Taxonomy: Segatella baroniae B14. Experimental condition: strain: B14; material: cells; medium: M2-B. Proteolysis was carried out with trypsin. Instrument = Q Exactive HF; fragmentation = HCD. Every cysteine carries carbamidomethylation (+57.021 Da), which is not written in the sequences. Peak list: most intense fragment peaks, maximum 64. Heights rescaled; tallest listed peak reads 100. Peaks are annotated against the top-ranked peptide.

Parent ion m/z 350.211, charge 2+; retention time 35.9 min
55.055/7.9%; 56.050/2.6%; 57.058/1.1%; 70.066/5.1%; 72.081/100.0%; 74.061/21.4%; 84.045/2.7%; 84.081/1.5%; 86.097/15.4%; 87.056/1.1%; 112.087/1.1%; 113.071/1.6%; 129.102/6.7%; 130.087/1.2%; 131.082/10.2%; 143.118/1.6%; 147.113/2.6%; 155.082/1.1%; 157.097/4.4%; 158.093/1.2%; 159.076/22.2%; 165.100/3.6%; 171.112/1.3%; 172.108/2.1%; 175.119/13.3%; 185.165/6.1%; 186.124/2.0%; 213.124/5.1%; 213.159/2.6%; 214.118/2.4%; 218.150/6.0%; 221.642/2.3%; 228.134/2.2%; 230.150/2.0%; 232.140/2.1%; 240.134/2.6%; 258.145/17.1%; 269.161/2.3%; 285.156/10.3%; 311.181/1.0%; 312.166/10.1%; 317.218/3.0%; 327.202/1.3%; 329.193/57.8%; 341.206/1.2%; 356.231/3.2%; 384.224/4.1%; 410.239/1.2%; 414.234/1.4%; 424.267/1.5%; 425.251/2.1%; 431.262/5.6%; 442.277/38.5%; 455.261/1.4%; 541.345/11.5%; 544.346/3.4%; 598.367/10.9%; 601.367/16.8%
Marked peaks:
y1 175.12
y2 232.14
y3 329.19
y4 442.28
y4++ 221.64
y5 541.35
y6 598.37
b2 159.08
b3 258.15
y1-NH3 158.09
y3-H2O 311.18
y3-NH3 312.17
y4-H2O 424.27
y4-NH3 425.25
b3-H2O 240.13
a1 74.06
a2 131.08
a3 230.15
p-H2O++ 341.21
int. PG 155.08
int. VL-CO 185.17
int. VL 213.16
immonium P 70.07
immonium V 72.08
immonium L/I 86.10
immonium R-NH3 112.09
Best hit: TGVLPGR
Conf.: almost certain
Theoretical neutral mass: 698.4075 Da | Intensity explained: 76% | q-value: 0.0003 | Protein: Uncharacterized protein (PBR_0147, D8DXW2) | Residues: 198-204 | Order not shown by the fragments: none
Likely also present: VGINVAK [z=2] - y1 147.11, b2 157.10, y2 218.15, y3 317.22, b4 384.22, y4 431.26, y5 544.35, y6 601.37